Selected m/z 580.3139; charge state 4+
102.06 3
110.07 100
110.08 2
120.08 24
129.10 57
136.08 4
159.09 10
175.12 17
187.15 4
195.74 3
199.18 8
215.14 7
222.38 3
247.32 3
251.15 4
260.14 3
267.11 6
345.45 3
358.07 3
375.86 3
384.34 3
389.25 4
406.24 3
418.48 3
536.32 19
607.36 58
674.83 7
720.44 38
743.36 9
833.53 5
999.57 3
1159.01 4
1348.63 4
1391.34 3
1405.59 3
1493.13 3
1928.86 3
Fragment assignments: 175.12 (y1) | 389.25 (y3) | 536.32 (y4) | 607.36 (y5) | 720.44 (y6) | 833.53 (y7) | 674.83 (b12^2+) | 743.36 (b13^2+) | 187.15 (TI-CO internal) | 215.14 (TI internal) | 251.15 (IH internal) | 260.14 (MK internal) | 267.11 (EH internal) | 102.06 (Imm-E) | 110.07 (Imm-H) | 120.08 (Imm-F)
Leading candidate: (pyro)-QAMKPDTIHTLEHLLAFTIR
Match probability: 90%
Modifications: cyclisation to pyroglutamate on the N-terminus
Precursor error: +0.5 ppm
Share of listed intensity explained: 70%
Source protein: S-ribosylhomocysteine lyase (luxS, O34667)
Position in protein: 46-65
Measured neutral mass: 2317.226 Da
Order not shown by the fragments: Q1-E12, T18-I19

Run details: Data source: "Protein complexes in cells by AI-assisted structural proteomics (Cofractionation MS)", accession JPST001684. Species sampled: Bacillus subtilis subsp. subtilis str. 168. Sample details: strain: 168. Proteins were subjected to digestion with trypsin. Spectra were acquired on Q Exactive.